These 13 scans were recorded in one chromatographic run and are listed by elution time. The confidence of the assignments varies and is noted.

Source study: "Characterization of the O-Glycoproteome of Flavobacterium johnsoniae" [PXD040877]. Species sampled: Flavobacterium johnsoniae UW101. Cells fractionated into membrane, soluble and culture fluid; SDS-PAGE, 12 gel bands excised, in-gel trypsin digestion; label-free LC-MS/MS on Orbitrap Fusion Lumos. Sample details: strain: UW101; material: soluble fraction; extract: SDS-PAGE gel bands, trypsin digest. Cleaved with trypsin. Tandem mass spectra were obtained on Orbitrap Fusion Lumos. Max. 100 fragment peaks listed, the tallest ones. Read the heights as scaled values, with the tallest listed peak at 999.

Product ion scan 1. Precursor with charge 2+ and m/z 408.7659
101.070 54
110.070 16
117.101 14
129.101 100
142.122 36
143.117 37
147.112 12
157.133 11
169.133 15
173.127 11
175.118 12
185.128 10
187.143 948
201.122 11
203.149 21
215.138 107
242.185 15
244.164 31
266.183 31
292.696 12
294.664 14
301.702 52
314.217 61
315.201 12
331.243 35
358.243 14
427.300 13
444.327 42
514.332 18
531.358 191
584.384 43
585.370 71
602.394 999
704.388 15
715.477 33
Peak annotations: y1 = 175.118, y2 = 331.243, y3 = 444.327, y4 = 531.358, y4 2+ = 266.183, y5 = 602.394, y5 2+ = 301.702, y6 = 715.477, y6 2+ = 358.243, b2 = 215.138, y2-NH3 = 314.217, y3-NH3 = 427.300, y4-NH3 = 514.332, y5-H2O = 584.384, y5-NH3 = 585.370, y5-H2O 2+ = 292.696, a2 = 187.143, internal IA-CO = 157.133, internal SI-CO = 173.127, internal IA = 185.128, internal SI = 201.122
Ranking:
- TIASIK[+28.0313]R, probability 0.70
- TIASIKR[+28.0313], probability 0.20
The doubt is over which residue is modified.

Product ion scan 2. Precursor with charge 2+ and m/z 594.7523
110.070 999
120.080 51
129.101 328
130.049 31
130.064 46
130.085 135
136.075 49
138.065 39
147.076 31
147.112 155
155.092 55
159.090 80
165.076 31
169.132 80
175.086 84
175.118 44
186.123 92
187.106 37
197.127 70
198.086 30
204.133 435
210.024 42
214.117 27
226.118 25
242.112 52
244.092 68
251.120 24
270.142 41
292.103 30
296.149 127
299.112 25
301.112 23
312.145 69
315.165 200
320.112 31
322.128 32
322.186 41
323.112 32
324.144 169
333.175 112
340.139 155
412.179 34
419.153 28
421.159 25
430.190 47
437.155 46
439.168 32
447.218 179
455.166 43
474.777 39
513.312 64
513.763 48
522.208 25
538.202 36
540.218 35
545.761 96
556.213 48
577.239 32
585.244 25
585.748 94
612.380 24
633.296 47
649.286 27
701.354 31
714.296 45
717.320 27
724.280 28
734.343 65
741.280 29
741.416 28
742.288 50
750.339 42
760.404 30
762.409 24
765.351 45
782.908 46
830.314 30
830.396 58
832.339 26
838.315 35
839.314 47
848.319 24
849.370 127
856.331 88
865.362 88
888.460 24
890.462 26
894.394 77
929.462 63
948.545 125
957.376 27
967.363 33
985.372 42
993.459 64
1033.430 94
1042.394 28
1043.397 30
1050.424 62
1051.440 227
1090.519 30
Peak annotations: y1 = 147.112, y2 = 204.133, y3 = 333.175, y4 = 447.218, y5 = 633.296, y6 = 734.343, y7 = 849.370, y8 = 1051.440, b2 = 340.139, b3 = 455.166, b4 = 556.213, b5 = 742.288, b6 = 856.331, b7 = 985.372, b8 = 1042.394, y1-H2O = 129.101, y1-NH3 = 130.085, y2-H2O = 186.123, y2-NH3 = 187.106, y3-H2O = 315.165, y4-NH3 = 430.190, y6-NH3 = 717.320, y7-NH3 = 832.339, y8-H2O = 1033.430, b2-H2O = 322.128, b3-H2O = 437.155, b4-H2O = 538.202, b5-H2O = 724.280, b6-H2O = 838.315, b6-NH3 = 839.314, b7-H2O = 967.363, a2 = 312.145, a5 = 714.296, a7 = 957.376, precursor-H2O 2+ = 585.748, internal NE = 244.092, internal NEG = 301.112, internal W[+15.9949]DT = 419.153, Imm-H = 110.070, Imm-W = 159.090, b8 iso1 = 1043.397
Ranking:
- HW[+15.9949]DTWNEGK, probability 0.75

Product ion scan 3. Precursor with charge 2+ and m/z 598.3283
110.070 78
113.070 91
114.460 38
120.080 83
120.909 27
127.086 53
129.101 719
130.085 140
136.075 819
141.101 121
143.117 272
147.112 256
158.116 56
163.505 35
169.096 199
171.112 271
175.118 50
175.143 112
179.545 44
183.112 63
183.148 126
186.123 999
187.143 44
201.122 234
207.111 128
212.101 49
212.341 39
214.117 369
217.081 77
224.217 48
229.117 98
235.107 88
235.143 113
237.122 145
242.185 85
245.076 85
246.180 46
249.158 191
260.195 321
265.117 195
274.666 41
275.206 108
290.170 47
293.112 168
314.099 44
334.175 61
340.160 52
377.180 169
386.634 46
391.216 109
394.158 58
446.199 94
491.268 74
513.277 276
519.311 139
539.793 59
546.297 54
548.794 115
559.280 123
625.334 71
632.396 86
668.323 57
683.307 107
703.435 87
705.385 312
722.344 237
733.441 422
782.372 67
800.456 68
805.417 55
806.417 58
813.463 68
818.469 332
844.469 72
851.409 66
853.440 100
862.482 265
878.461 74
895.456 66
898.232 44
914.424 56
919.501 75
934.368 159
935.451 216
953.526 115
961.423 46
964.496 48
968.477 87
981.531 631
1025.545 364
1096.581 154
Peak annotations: none made
Ranking: not identified

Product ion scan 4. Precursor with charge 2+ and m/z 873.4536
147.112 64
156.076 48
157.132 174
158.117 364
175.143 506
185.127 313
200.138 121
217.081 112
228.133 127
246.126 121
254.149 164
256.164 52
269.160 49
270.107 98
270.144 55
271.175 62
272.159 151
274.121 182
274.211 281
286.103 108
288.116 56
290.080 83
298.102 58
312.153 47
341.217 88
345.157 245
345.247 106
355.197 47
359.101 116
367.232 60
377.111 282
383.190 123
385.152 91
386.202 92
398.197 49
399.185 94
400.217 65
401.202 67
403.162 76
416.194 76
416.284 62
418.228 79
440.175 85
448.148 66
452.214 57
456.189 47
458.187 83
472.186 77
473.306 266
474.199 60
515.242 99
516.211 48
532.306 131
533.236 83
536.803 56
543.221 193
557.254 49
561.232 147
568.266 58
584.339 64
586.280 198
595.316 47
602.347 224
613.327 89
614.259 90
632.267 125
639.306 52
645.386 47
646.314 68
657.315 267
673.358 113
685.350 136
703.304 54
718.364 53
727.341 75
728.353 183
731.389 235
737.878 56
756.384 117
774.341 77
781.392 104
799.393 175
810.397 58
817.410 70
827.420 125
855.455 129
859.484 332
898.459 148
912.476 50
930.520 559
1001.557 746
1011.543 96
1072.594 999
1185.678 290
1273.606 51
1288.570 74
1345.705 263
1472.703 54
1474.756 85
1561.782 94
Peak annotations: none made
Ranking: unassigned

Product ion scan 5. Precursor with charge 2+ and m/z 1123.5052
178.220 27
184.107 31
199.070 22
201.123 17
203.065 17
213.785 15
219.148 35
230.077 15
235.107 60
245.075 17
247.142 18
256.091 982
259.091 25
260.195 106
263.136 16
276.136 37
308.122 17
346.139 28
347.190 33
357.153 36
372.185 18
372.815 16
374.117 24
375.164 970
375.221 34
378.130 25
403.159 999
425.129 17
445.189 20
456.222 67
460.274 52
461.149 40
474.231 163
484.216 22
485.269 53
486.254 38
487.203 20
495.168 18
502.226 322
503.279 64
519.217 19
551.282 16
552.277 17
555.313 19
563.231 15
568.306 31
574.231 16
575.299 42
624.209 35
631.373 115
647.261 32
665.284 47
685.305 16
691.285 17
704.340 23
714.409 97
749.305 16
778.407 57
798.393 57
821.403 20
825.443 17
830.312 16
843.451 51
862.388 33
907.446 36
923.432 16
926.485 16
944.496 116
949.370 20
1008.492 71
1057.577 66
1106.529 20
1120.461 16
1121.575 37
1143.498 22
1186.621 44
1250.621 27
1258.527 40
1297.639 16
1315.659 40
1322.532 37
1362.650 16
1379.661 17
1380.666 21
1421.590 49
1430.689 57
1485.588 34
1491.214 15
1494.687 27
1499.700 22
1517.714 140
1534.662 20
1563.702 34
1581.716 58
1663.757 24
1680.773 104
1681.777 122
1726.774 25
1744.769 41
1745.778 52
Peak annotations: y2 = 260.195, y3 = 375.221, y4 = 503.279, y5 = 631.373, y6 = 778.407, y7 = 907.446, y8 = 1008.492, y9 = 1121.575, y10 = 1250.621, y11 = 1379.661, y12 = 1494.687, y13 = 1581.716, y14 = 1744.769, b3 = 256.091, b4 = 403.159, b5 = 502.226, b6 = 665.284, y4-H2O = 485.269, y4-NH3 = 486.254, y6-CH4SO = 714.409, y7-CH4SO = 843.451, y8-CH4SO = 944.496, y9-CH4SO = 1057.577, y10-CH4SO = 1186.621, y11-CH4SO = 1315.659, y12-CH4SO = 1430.689, y13-CH4SO = 1517.714, y13-H2O = 1563.702, y14-H2O = 1726.774, b5-H2O = 484.216, a4 = 375.164, a5 = 474.231, internal SD = 203.065, internal FV-CO = 219.148, internal DE = 245.075, internal FV = 247.142, internal EE = 259.091, internal VY = 263.136, internal M[+15.9949]K = 276.136, internal KQD = 372.185, internal DEE = 374.117, internal TEM[+15.9949] = 378.130, internal SDEE = 461.149, internal DEEL = 487.203, internal YSDE = 495.168, internal M[+15.9949]KQD = 519.217, y11 iso1 = 1380.666, y14 iso1 = 1745.778
Ranking:
- [+26.0157]-GGDFVYSDEELTEM[+15.9949]KQDIK, probability 0.90
Cleavages seen: 15 of 18

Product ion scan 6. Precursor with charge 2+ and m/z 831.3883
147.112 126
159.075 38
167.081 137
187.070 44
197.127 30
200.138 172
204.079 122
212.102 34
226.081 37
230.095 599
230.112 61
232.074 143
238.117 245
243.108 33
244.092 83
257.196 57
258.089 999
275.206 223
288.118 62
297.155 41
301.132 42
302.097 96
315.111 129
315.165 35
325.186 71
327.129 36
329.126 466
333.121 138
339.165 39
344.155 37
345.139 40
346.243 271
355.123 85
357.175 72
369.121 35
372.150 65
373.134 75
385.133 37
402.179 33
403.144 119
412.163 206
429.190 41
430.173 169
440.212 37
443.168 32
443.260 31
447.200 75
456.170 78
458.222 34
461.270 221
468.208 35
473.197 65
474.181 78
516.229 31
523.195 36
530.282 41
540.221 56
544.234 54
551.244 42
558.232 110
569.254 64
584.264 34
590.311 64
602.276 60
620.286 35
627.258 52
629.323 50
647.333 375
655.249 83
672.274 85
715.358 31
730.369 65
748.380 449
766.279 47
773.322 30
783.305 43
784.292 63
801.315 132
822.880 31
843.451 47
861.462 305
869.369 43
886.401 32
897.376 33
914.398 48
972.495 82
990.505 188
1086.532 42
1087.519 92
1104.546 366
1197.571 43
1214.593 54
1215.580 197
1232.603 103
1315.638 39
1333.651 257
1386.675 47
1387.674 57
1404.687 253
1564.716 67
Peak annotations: y1 = 147.112, y2 = 275.206, y3 = 346.243, y4 = 461.270, y5 = 590.311, y6 = 647.333, y7 = 748.380, y8 = 861.462, y9 = 990.505, y10 = 1104.546, y11 = 1232.603, y12 = 1333.651, y13 = 1404.687, y14 = 1564.716, b2 = 258.089, b3 = 329.126, b4 = 430.173, b5 = 558.232, b6 = 672.274, b7 = 801.315, b8 = 914.398, y2-H2O = 257.196, y4-H2O = 443.260, y6-H2O = 629.323, y7-H2O = 730.369, y8-H2O = 843.451, y9-H2O = 972.495, y10-H2O = 1086.532, y10-NH3 = 1087.519, y11-H2O = 1214.593, y11-NH3 = 1215.580, y12-H2O = 1315.638, y13-H2O = 1386.675, y13-NH3 = 1387.674, b4-H2O = 412.163, b5-H2O = 540.221, b6-NH3 = 655.249, b7-H2O = 783.305, b7-NH3 = 784.292, b8-NH3 = 897.376, a2 = 230.095, a3 = 301.132, a4 = 402.179, a7 = 773.322, a8 = 886.401, precursor-NH3 2+ = 822.880, internal TG = 159.075, internal GE = 187.070, internal AK = 200.138, internal C[+57.0215]A-CO = 204.079, internal TQ-H2O = 212.102, internal NE-H2O = 226.081, internal TQ = 230.112, internal C[+57.0215]A = 232.074, internal QN = 243.108, internal NE = 244.092, internal TGE = 288.118, internal GED = 302.097, internal C[+57.0215]AT-H2O = 315.111, internal DAK = 315.165, internal C[+57.0215]AT = 333.121, internal NEL-H2O = 339.165, internal TQN = 344.155, internal NEL = 357.175, internal QNE = 372.150, internal GEDA = 373.134, internal TGED = 403.144, internal NELT = 458.222, internal TQNE = 473.197
Ranking:
- PC[+57.0215]ATQNELTGEDAKK, probability 0.99
Cleavages seen: 14 of 14

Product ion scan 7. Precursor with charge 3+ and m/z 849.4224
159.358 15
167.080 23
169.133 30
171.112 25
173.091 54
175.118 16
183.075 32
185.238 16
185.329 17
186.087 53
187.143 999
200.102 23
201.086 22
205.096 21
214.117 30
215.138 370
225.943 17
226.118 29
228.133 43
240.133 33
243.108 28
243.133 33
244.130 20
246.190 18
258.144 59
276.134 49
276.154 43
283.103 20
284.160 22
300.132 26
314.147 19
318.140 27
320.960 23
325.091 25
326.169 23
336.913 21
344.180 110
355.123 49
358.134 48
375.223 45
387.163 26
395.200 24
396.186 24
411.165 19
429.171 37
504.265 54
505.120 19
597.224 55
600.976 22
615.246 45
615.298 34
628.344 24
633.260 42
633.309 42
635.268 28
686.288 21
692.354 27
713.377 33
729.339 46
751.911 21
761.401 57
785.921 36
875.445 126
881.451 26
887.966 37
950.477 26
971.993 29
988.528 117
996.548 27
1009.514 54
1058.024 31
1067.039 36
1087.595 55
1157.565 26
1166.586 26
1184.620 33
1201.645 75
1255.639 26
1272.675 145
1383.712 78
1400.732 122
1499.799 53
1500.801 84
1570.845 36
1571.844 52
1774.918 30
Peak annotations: y2 = 276.154, y3 = 375.223, y4 = 504.265, y5 = 633.309, y6 = 761.401, y7 = 875.445, y8 = 988.528, y9 = 1087.595, y10 = 1201.645, y11 = 1272.675, y12 = 1400.732, y13 = 1499.799, y14 = 1570.845, y14 2+ = 785.921, y16 = 1774.918, y16 2+ = 887.966, b2 = 215.138, b3 = 344.180, y2-H2O = 258.144, y5-H2O = 615.298, y10-NH3 = 1184.620, y11-NH3 = 1255.639, y12-NH3 = 1383.712, y12-NH3 2+ = 692.354, y18-NH3 2+ = 971.993, y20-NH3 2+ = 1058.024, y22-H2O 2+ = 1157.565, b3-H2O = 326.169, a2 = 187.143, internal AV = 171.112, internal EA-CO = 173.091, internal EA-H2O = 183.075, internal GQ = 186.087, internal QA = 200.102, internal EA = 201.086, internal GF = 205.096, internal NV = 214.117, internal VQ = 228.133, internal GGQ = 243.108, internal LE = 243.133, internal GFA = 276.134, internal GGQG = 300.132, internal QAN = 314.147, internal N[+0.9840]GGQ = 358.134, y13 iso1 = 1500.801, y14 iso1 = 1571.844
Ranking:
- TLEAN[+0.9840]GGQGFAVQANVLNKEEVEK, probability 0.50
- TLEANGGQ[+0.9840]GFAVQANVLNKEEVEK, probability 0.35

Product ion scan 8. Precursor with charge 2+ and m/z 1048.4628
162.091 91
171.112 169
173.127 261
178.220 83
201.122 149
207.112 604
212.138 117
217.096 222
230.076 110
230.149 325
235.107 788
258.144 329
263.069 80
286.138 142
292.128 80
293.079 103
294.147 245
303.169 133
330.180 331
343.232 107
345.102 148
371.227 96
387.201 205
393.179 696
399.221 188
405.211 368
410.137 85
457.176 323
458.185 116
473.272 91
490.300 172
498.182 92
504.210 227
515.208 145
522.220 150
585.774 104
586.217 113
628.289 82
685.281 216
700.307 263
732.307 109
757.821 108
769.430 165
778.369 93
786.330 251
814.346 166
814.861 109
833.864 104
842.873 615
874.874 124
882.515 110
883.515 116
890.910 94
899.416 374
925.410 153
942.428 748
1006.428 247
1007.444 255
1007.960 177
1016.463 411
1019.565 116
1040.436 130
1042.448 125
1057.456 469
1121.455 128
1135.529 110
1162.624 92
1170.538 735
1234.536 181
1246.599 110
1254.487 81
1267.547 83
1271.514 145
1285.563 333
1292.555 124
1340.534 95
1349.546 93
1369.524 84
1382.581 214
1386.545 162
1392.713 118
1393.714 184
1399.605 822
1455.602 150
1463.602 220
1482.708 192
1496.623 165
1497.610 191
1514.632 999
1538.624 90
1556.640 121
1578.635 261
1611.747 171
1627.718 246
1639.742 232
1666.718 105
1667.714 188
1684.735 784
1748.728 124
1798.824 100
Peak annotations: y2 = 294.147, y3 = 457.176, y4 = 586.217, y7 = 1006.428, y8 = 1121.455, y9 = 1234.536, y11 = 1463.602, y11 2+ = 732.307, y12 = 1578.635, y14 = 1748.728, y14 2+ = 874.874, b2 = 235.107, b4 = 405.211, b11 = 1246.599, b14 = 1639.742, y2-CH4SO = 230.149, y3-CH4SO = 393.179, y4-CH4SO = 522.220, y5-CH4SO = 685.281, y6-CH4SO = 786.330, y7-CH4SO = 942.428, y8-CH4SO = 1057.456, y9-CH4SO = 1170.538, y10-CH4SO = 1285.563, y11-CH4SO = 1399.605, y11-CH4SO 2+ = 700.307, y12-CH4SO = 1514.632, y13-CH4SO = 1627.718, y14-CH4SO = 1684.735, y14-CH4SO 2+ = 842.873, b2-H2O = 217.096, b3-H2O = 330.180, b4-H2O = 387.201, a2 = 207.112, a14 = 1611.747, precursor-CH4SO 2+ = 1016.463, internal SIG = 258.144, internal GLD = 286.138, internal DND = 345.102, internal SIGL = 371.227, internal IGLD = 399.221, internal LDND = 458.185
Ranking:
- FSIGLDNDIDRTYEM[+31.9898]M[+15.9949]K, probability 0.90
Cleavages seen: 12 of 16

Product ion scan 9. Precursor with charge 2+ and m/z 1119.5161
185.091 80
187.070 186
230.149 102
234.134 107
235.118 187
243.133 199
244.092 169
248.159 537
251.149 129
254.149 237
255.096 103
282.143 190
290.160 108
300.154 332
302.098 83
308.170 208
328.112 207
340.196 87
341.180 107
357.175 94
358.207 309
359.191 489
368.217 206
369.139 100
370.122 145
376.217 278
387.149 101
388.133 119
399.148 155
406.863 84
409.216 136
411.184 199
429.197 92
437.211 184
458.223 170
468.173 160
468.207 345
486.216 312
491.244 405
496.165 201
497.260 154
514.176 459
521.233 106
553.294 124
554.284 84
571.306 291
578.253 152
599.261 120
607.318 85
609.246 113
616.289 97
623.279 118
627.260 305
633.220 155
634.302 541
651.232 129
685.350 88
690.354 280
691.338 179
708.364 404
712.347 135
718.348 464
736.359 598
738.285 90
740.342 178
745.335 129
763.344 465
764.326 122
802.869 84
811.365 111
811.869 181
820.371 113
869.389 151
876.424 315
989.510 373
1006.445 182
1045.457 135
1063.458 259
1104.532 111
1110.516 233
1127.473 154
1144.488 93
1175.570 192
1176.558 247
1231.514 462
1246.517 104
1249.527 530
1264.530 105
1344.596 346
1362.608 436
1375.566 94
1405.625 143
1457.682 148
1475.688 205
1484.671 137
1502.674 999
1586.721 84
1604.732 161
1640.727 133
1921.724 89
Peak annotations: y2 = 248.159, y3 = 376.217, y4 = 491.244, y5 = 634.302, y6 = 763.344, y7 = 876.424, y8 = 989.510, y9 = 1104.532, y10 = 1175.570, y12 = 1405.625, y13 = 1502.674, y14 2+ = 820.371, b2 = 187.070, b3 = 300.154, b4 = 429.197, b5 = 486.216, b7 = 736.359, b10 = 1063.458, b12 = 1249.527, b13 = 1362.608, b14 = 1475.688, b15 = 1604.732, b15 2+ = 802.869, y2-H2O = 230.149, y3-H2O = 358.207, y3-NH3 = 359.191, y5-H2O = 616.289, y6-H2O = 745.335, y13-H2O = 1484.671, y14-H2O 2+ = 811.365, b3-H2O = 282.143, b4-H2O = 411.184, b5-H2O = 468.207, b7-H2O = 718.348, b10-H2O = 1045.457, b12-H2O = 1231.514, b13-H2O = 1344.596, b14-H2O = 1457.682, b15-H2O = 1586.721, a5 = 458.223, a7 = 708.364, precursor-H2O 2+ = 1110.516, internal HP = 235.118, internal IE = 243.133, internal DQ = 244.092, internal IH = 251.149, internal DDA = 302.098, internal GIH = 308.170, internal PDD = 328.112, internal GIEG = 357.175, internal E[+14.0157]DQ-H2O = 369.139, internal EE[+14.0157]D-H2O = 370.122, internal E[+14.0157]DQ = 387.149, internal EE[+14.0157]D = 388.133, internal PDDA = 399.148, internal EGIH = 437.211, internal PDDAD = 514.176, internal PDDADL = 627.260, y14-H2O 2+ iso1 = 811.869
Ranking:
- EGIEGIHPDDADLLEE[+14.0157]DQTK, probability 0.90
Cleavages seen: 16 of 19

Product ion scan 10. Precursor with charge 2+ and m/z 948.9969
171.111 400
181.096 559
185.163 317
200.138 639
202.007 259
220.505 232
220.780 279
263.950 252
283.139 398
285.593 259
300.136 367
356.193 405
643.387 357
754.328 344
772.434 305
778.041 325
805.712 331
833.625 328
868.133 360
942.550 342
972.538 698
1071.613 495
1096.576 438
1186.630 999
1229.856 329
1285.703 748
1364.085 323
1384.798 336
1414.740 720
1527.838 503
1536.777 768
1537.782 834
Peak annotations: y6 = 643.387, y7 = 772.434, y9 = 972.538, y10 = 1071.613, y11 = 1186.630, y12 = 1285.703, y13 = 1414.740, y14 = 1527.838
Ranking:
- GNPTIEVDVVTENGVLGR[+28.0313], probability 0.35

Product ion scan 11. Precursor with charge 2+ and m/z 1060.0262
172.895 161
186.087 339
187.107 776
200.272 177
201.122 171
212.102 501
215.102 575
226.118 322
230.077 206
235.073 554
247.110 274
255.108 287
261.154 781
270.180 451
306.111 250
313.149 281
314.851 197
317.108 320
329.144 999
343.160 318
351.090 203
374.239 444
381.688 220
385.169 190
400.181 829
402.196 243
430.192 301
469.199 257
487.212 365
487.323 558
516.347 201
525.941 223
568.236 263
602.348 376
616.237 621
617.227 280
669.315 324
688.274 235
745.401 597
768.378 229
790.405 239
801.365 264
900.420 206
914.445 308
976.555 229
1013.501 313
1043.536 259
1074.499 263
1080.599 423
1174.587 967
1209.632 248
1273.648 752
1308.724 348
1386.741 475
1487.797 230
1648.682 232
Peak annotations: y2 = 261.154, y3 = 374.239, y4 = 487.323, y5 = 602.348, y6 = 745.401, y10 = 1174.587, y11 = 1273.648, y12 = 1386.741, b2 = 215.102, b3 = 329.144, b4 = 400.181, b5 = 487.212, b5-H2O = 469.199, b6-H2O = 616.237, b6-NH3 = 617.227, b7-CH4SO = 669.315, a2 = 187.107, internal NA = 186.087, internal DN = 230.077, internal SM[+15.9949] = 235.073, internal M[+15.9949]V = 247.110, internal ASM[+15.9949] = 306.111, internal SDN = 317.108, internal DNI = 343.160, internal SDNI = 430.192
Ranking:
- DVNASM[+15.9949]VLVSDNIE[+14.0157]DLLNK, probability 0.90
Cleavages seen: 12 of 18

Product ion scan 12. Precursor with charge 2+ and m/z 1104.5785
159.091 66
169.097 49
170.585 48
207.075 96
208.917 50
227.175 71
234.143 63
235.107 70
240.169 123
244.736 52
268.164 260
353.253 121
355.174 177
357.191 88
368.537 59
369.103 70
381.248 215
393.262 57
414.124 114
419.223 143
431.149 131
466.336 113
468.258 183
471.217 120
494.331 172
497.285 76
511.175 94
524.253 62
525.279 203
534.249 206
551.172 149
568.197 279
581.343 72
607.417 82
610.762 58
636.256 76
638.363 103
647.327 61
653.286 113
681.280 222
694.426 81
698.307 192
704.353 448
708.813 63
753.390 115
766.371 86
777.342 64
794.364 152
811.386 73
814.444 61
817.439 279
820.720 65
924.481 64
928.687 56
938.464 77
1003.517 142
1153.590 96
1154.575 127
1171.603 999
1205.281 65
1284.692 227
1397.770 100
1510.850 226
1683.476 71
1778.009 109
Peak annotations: y2 = 234.143, y4 = 419.223, y5 = 534.249, y6 = 647.327, y7 = 704.353, y8 = 817.439, y9 = 1003.517, y11 = 1171.603, y12 = 1284.692, y13 = 1397.770, y14 = 1510.850, y17 = 1778.009, b4 = 431.149, b7 = 698.307, b8 = 811.386, b9 = 924.481, y11-H2O = 1153.590, y11-NH3 = 1154.575, b4-NH3 = 414.124, b5-NH3 = 511.175, b6-NH3 = 568.197, b7-NH3 = 681.280, b8-NH3 = 794.364, internal PA = 169.097, internal IL = 227.175, internal PGI = 268.164, internal PAW = 355.174, internal WLG = 357.191, internal PGIL = 381.248, internal LPAW = 468.258, internal PGILL = 494.331, internal PAWLG = 525.279, internal PGILLL = 607.417, internal PAWLGI = 638.363, Imm-W = 159.091
Ranking:
- SN[+0.9840]NNPGILLLPAWLGIDNASK, probability 0.55
- SNN[+0.9840]NPGILLLPAWLGIDNASK, probability 0.30
- SNNN[+0.9840]PGILLLPAWLGIDNASK, probability 0.10
The doubt is over which residue is modified.

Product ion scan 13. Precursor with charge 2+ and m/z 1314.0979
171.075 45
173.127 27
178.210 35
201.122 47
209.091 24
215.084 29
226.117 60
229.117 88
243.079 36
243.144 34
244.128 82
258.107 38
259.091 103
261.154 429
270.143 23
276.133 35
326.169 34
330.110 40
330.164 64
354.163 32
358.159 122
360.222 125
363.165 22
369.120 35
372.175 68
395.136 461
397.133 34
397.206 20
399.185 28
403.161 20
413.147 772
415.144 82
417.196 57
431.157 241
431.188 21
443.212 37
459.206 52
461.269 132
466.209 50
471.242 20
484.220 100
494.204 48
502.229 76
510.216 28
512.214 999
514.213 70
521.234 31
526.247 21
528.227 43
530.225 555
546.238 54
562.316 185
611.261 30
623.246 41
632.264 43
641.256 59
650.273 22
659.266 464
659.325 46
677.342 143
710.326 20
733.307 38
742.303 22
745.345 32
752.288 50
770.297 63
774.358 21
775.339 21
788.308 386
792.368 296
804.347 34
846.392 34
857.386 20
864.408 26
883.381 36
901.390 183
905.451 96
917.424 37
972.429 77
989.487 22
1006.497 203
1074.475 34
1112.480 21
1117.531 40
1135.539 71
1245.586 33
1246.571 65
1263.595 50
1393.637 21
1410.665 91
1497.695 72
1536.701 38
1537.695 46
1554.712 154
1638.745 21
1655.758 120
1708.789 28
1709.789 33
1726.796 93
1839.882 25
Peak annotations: y2 = 261.154, y3 = 360.222, y4 = 461.269, y5 = 562.316, y6 = 677.342, y7 = 792.368, y8 = 905.451, y9 = 1006.497, y10 = 1135.539, y11 = 1263.595, y12 = 1410.665, y13 = 1497.695, y14 = 1554.712, y15 = 1655.758, y16 = 1726.796, y17 = 1839.882, b2 = 243.079, b3 = 330.110, b4 = 431.157, b5 = 530.225, b6 = 659.266, b7 = 788.308, b8 = 901.390, b9 = 972.429, y2-H2O = 243.144, y2-NH3 = 244.128, y6-H2O = 659.325, y7-H2O = 774.358, y7-NH3 = 775.339, y10-H2O = 1117.531, y11-H2O = 1245.586, y11-NH3 = 1246.571, y12-NH3 = 1393.637, y14-H2O = 1536.701, y14-NH3 = 1537.695, y15-NH3 = 1638.745, y16-H2O = 1708.789, y16-NH3 = 1709.789, b4-H2O = 413.147, b5-H2O = 512.214, b6-H2O = 641.256, b7-H2O = 770.297, b8-H2O = 883.381, b11-H2O = 1112.480, a2 = 215.084, a4 = 403.161, a5 = 502.229, internal TV-CO = 173.127, internal TV = 201.122, internal VE = 229.117, internal QE = 258.107, internal EE = 259.091, internal FQ = 276.133, internal TVE = 330.164, internal EEL-H2O = 354.163, internal VEE = 358.159, internal SFQ = 363.165, internal EEL = 372.175, internal STVE = 417.196, internal EELA = 443.212, internal TVEE = 459.206, internal VEEL = 471.242
Ranking:
- C[+39.9949]VSTVEELATGSFQETIDDTTVNK, probability 0.75